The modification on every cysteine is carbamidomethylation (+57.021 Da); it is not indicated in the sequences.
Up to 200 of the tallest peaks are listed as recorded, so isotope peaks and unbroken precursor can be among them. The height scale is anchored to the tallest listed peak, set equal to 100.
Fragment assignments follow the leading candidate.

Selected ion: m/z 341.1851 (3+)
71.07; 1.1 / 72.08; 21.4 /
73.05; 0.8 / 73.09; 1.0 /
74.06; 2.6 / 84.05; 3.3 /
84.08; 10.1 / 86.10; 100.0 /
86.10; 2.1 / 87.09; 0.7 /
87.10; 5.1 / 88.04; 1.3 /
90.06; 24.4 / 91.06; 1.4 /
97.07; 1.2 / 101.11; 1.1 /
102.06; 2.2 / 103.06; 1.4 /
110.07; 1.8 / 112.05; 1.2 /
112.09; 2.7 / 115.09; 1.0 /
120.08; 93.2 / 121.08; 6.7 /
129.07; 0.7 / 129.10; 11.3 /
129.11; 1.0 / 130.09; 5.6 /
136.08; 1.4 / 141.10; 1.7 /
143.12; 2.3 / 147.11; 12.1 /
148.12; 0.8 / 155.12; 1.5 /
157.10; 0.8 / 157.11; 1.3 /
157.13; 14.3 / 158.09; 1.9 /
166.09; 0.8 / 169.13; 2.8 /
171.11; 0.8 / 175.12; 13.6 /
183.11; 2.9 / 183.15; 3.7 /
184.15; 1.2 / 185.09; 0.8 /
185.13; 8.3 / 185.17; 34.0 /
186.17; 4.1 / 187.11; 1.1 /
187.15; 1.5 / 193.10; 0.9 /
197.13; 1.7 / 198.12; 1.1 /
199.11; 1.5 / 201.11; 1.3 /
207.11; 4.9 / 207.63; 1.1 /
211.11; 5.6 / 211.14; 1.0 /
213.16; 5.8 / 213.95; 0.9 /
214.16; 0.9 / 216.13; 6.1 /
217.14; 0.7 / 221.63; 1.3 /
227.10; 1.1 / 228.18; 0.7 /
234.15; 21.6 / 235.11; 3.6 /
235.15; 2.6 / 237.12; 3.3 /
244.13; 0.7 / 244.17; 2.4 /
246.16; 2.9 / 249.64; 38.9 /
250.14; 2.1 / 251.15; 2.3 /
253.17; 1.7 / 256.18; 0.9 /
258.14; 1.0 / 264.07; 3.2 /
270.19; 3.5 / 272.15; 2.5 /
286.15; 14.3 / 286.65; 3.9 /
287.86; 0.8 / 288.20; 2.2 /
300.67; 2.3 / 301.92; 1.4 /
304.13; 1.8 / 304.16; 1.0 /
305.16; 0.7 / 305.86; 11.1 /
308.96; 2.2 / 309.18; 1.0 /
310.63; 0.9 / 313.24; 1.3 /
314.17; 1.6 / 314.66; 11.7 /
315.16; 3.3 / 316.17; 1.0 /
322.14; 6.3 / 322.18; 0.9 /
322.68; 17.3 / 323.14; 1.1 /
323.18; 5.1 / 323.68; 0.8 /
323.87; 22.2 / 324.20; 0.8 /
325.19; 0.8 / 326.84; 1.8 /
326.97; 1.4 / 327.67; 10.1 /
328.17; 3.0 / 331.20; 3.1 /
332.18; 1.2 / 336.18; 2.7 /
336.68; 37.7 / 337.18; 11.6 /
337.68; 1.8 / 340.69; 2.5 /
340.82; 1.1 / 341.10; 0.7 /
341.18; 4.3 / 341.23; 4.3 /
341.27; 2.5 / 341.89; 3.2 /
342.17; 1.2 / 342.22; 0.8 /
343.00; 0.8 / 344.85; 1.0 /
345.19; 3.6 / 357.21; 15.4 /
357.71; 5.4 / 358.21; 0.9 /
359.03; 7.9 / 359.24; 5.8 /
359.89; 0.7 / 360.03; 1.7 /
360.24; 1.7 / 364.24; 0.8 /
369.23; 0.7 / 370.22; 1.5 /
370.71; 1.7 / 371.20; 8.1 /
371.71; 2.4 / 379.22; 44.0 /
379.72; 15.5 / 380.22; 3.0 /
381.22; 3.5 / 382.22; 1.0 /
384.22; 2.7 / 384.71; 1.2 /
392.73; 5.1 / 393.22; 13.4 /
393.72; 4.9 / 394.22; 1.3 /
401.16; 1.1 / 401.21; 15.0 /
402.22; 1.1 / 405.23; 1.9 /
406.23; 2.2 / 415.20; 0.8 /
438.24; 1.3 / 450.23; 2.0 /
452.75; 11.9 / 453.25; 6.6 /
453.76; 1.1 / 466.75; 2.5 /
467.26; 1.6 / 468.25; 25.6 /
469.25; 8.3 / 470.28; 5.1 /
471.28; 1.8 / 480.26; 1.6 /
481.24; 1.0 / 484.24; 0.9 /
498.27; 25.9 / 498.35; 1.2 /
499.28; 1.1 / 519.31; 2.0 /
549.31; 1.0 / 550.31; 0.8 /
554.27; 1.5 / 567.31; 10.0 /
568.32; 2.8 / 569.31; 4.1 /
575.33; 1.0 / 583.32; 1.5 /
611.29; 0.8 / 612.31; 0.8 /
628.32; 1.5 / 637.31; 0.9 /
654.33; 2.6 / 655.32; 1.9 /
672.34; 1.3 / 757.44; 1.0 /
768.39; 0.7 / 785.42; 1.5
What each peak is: 90.06 is y1 +A | 237.12 is y2 +F | 157.11 is b2++ +RR | 221.63 is b3++ +E | 286.15 is b4++ +E | 672.34 is b5 +T | 336.68 is b5++ | 785.42 is b6 +I | 393.22 is b6++ | 466.75 is b7++ +F | 554.27 is b4-NH3 | 654.33 is b5-H2O | 655.32 is b5-NH3 | 327.67 is b5-H2O++ | 768.39 is b6-NH3 | 384.22 is b6-H2O++ | 384.71 is b6-NH3++ | 129.11 is a1 | 757.44 is a6 | 341.18 is precursor+++ | 415.20 is internal REE | 74.06 is Imm-T | 84.05 is Imm-E-H2O | 86.10 is Imm-L/I | 102.06 is Imm-E | 112.09 is Imm-R-NH3 | 120.08 is Imm-F | 87.10 is Imm-L/I iso1 | 91.06 is y1 iso1 | 121.08 is Imm-F iso1 | 286.65 is b4++ iso1 | 328.17 is b5-H2O++ iso1 | 337.18 is b5++ iso1 | 337.68 is b5++ iso2 | 393.72 is b6++ iso1 | 394.22 is b6++ iso2 | 467.26 is b7++ iso1
Possible sequences:
* RREETIFA | very high, 99%
Elemental formula: C44H72N14O14
Bond coverage: 6 of 7
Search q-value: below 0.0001
From protein: Probable ATP-dependent RNA helicase DDX23 (DDX23, Q9BUQ8)
Organism: Homo sapiens

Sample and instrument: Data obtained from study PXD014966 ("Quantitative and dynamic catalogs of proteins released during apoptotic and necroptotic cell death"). Derived from Homo sapiens. The sample: treatment: vehicle (DMSO); time: 7 h; method: label-free. enzyme=trypsin. Peptides were fragmented with HCD.